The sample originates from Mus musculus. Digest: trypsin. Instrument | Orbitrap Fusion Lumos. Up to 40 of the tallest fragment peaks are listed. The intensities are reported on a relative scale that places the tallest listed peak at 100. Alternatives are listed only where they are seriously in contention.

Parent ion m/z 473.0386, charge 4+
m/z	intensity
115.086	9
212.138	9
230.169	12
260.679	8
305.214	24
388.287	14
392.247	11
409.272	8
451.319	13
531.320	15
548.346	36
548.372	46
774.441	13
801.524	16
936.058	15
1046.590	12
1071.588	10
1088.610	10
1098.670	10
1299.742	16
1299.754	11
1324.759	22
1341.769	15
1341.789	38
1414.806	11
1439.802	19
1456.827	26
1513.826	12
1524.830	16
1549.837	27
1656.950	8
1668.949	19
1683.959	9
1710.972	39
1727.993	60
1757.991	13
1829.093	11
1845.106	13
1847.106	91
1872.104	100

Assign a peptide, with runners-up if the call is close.
* [TMTpro]-SRPETGRPRPK[TMTpro] (0.99)

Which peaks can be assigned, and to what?
548.37  y2
1341.79  y9
548.35  b2
305.21  tag ion
801.52  y4
531.32  b2-NH3
1341.77  b9
774.44  b4
451.32  y1
392.25  b1
1088.61  b7
1071.59  b7-NH3
1098.67  y7-NH3

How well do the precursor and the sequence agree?
Compared with the calculated m/z (473.0386), the error amounts to 0.0 ppm.

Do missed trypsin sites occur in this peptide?
No, none.

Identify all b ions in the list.
b1, b2, b4, b7 and b9.